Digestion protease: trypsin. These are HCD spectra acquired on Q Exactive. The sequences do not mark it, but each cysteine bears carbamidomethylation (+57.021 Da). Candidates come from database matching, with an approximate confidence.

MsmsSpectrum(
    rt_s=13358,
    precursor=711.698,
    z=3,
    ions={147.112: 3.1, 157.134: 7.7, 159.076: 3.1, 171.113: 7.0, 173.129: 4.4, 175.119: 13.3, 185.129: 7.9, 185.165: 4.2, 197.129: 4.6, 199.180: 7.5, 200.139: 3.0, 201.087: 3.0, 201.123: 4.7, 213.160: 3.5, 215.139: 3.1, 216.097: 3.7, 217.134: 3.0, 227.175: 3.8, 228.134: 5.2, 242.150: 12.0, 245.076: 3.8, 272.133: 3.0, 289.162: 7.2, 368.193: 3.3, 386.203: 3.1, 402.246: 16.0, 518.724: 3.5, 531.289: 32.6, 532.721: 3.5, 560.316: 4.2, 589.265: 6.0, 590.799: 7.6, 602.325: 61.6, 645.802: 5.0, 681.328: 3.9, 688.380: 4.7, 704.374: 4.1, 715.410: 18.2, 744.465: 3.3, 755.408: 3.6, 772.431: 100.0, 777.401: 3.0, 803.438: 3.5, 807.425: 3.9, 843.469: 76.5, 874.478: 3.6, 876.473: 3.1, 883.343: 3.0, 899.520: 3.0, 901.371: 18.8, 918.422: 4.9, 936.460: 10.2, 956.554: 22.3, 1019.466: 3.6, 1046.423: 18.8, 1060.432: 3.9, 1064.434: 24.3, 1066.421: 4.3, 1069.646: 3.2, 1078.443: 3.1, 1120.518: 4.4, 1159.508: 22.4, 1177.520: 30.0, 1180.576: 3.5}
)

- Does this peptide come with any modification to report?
  No modification to report.

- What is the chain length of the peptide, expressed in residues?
  It has 21 residues.

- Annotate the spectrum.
  175.12 -> y1+; 289.16 -> y2+; 402.25 -> y3+; 531.29 -> y4+; 602.33 -> y5+; 715.41 -> y6+; 772.43 -> y7+; 843.47 -> y8+; 956.55 -> y9+; 1069.65 -> y10+; 171.11 -> b2+; 228.13 -> b3+; 386.20 -> b5+; 901.37 -> b10+; 1064.43 -> b11+; 1177.52 -> b12+; 272.13 -> y2-NH3+; 755.41 -> y7-NH3+; 368.19 -> b5-H2O+; 1046.42 -> b11-H2O+; 1159.51 -> b12-H2O+; 200.14 -> a3+; 157.13 -> internal IA-CO; 159.08 -> internal GT; 185.13 -> internal IA; 199.18 -> internal LI-CO; 201.09 -> internal AE; 216.10 -> internal GGT; 227.18 -> internal LI; 242.15 -> internal IAG

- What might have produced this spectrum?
  VAGGTGPMDDYLIAGLAEINR (very likely, 90%)